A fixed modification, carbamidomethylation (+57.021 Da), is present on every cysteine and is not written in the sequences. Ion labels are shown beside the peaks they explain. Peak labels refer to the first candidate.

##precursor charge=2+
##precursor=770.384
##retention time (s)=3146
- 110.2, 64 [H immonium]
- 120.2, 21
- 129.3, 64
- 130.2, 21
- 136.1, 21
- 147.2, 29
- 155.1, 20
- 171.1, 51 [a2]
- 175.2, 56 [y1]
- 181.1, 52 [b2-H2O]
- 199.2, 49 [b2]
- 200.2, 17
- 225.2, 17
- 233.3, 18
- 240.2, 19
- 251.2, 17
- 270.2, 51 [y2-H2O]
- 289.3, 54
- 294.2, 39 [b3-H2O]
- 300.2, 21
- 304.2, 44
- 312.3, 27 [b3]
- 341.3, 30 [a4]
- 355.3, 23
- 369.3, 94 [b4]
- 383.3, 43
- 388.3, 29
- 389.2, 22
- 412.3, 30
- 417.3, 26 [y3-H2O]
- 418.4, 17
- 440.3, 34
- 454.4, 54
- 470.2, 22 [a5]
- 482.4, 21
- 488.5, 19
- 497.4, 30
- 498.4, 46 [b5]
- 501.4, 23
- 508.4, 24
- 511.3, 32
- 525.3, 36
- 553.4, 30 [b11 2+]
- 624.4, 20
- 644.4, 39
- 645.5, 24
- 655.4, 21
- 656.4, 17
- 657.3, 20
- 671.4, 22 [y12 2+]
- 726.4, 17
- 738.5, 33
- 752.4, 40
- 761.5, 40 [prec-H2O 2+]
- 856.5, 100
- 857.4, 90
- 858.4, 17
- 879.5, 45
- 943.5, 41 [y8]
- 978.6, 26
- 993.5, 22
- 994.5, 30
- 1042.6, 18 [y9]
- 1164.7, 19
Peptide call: (+26)-ATLGEVGNAEHM(ox)LR, probability 90%
Modifications: an acetaldehyde adduct on the N-terminus and oxidation on M12
Bond coverage: 7 of 13
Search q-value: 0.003
Neutral mass: 1538.753 Da

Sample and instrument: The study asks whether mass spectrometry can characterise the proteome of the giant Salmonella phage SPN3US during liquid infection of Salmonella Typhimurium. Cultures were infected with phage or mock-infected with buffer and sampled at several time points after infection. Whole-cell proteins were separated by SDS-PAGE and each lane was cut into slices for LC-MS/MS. Sample details: organism: Salmonella enterica serovar Typhimurium; material: cells; medium: M9CA medium with glucose. enzyme=trypsin. Spectrometer: Orbitrap Fusion Lumos. Expect fragment mass errors of up to 0.5 m/z.